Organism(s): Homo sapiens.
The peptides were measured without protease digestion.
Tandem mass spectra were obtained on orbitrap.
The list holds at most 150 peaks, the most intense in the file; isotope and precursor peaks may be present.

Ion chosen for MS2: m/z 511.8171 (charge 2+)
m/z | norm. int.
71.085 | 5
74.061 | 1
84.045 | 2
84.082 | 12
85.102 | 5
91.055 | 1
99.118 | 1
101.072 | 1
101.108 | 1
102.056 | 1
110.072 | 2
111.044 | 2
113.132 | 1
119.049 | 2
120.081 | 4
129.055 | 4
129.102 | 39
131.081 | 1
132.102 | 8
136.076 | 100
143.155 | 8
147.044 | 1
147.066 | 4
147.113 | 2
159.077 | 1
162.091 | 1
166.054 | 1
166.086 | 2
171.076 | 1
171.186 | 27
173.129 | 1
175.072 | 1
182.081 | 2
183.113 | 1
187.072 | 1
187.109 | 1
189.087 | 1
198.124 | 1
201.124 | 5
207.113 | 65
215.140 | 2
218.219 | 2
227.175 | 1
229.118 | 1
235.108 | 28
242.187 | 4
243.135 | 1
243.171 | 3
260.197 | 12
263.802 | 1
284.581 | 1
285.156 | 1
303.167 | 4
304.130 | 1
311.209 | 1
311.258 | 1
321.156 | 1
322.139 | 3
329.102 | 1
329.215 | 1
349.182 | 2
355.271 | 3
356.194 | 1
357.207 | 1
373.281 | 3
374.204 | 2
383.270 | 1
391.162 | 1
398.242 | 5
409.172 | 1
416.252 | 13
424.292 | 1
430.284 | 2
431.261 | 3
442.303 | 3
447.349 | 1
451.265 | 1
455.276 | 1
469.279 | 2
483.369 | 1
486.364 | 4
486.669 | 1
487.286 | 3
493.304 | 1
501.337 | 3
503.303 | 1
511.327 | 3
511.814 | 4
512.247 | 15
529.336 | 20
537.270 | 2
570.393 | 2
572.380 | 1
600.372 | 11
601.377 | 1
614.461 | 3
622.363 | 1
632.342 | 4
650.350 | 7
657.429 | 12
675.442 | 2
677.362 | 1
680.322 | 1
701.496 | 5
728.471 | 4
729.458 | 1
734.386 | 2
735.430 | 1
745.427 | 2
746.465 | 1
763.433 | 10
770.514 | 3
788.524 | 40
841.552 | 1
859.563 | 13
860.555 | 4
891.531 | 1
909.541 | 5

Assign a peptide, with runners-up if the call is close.
YASSKLLKI
ID confidence: 99%

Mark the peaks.
imm. K-NH3 = 84.082, imm. K = 101.108, int(AS-CO) = 131.081, y(1) = 132.102, imm. Y = 136.076, int(AS) = 159.077, int(SS) = 175.072, a(2) = 207.113, int(LL) = 227.175, b(2) = 235.108, y(2)-H2O = 242.187, y(2)-NH3 = 243.171, y(2) = 260.197, int(SSK-H2O) = 285.156, int(SSK) = 303.167, b(3)-H2O = 304.130, b(3) = 322.139, y(3)-H2O = 355.271, y(3) = 373.281, int(ASSK) = 374.204, b(4)-H2O = 391.162, b(4) = 409.172, int(SSKL) = 416.252, y(8)²⁺ = 430.284, int(SKLL) = 442.303, y(4) = 486.364, prec-NH3²⁺ = 503.303, prec²⁺ = 511.814, b(5) = 537.270, y(5) = 614.461, b(6)-H2O = 632.342, b(6) = 650.350, y(6) = 701.496, b(7)-H2O = 745.427, b(7) = 763.433, y(7)-H2O = 770.514, y(7) = 788.524, y(8)-H2O = 841.552, y(8) = 859.563, b(8) = 891.531

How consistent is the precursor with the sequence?
The calculated m/z is 511.8159, so the error is +2.4 ppm.